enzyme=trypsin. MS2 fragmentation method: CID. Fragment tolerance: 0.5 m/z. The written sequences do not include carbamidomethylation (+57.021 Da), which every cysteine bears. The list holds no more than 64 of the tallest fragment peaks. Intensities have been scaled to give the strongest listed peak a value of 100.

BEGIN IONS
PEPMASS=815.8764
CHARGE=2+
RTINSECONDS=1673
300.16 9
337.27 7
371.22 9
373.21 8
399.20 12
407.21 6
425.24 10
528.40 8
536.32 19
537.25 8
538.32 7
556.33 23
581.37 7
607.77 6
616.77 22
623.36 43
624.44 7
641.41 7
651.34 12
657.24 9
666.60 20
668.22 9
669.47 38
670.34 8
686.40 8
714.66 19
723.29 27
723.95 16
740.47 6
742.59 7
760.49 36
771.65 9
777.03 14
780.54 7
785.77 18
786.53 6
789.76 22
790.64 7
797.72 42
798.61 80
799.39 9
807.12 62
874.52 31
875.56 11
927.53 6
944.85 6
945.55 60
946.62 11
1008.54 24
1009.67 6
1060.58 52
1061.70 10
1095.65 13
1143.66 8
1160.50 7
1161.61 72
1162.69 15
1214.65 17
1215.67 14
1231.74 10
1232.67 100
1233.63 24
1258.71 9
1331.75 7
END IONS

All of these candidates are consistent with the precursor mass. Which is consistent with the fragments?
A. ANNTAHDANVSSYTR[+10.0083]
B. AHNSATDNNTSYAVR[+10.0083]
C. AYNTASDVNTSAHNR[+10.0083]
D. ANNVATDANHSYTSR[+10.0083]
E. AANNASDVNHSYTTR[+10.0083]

Choice D, ANNVATDANHSYTSR[+10.0083].

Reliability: firm, 99%
Marked peaks: {"b(3)": 300.16, "a(4)": 371.22, "y(3)": 373.21, "b(4)": 399.20, "y(4)": 536.32, "y(4)+i": 537.25, "y(10)^2": 581.37, "y(5)": 623.36, "y(5)+i": 624.44, "y(12)^2": 666.60, "b(7)": 686.40, "b(8)-NH3": 740.47, "y(6)-H2O": 742.59, "y(6)": 760.49, "y(14)^2": 780.54, "precursor-H2O^2": 807.12, "y(7)": 874.52, "y(7)+i": 875.56, "y(8)-H2O": 927.53, "y(8)": 945.55, "y(8)+i": 946.62, "b(10)": 1008.54, "b(10)+i": 1009.67, "y(9)": 1060.58, "y(9)+i": 1061.70, "b(11)": 1095.65, "y(10)-H2O": 1143.66, "y(10)": 1161.61, "y(10)+i": 1162.69, "y(11)-H2O": 1214.65, "y(11)": 1232.67, "y(11)+i": 1233.63, "b(12)": 1258.71, "y(12)": 1331.75}